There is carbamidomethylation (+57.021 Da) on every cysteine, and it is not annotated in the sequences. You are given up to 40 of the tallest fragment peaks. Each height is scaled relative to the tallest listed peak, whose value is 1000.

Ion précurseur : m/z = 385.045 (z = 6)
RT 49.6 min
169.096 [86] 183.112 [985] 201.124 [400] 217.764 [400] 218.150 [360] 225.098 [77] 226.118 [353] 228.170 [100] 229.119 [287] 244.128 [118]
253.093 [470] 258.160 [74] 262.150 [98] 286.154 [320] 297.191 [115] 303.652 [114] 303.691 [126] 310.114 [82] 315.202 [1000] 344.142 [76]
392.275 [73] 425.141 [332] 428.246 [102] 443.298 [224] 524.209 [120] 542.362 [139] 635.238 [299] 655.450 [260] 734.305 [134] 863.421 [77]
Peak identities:
ion	m/z
y(3)	315.202
int. DH	253.093
a(2)	201.124
y(2)	218.150
int. DHGD	425.141
b(6)-H2O	635.238
b(2)	229.119
y(6)	655.450
y(4)	443.298
y(5)	542.362
b(7)-H2O	734.305
int. DK	244.128
y(3)-H2O	297.191
int. LADK	428.246
int. VK	228.170
int. PA	169.096
int. DHG	310.114
int. DH-CO	225.098
b(3)	344.142
y(7)²⁺	392.275
Peptide: EVDHGDVKVEDLADKIVKPAK
Probability correct: 90%
Elemental formula: C101H169N27O34; Theoretical neutral mass: 2304.2325 Da; Bond coverage: 8 of 20; Taxon: Streptococcus mutans; Order not shown by the fragments: E1-V2, H4-D14, A20-K21

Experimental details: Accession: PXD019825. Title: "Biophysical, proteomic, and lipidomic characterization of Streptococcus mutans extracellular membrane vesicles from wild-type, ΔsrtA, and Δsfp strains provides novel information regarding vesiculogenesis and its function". The sample originates from Streptococcus mutans serotype C. Digestion of the proteins employed trypsin. Measurements were performed with Q Exactive HF as the instrument.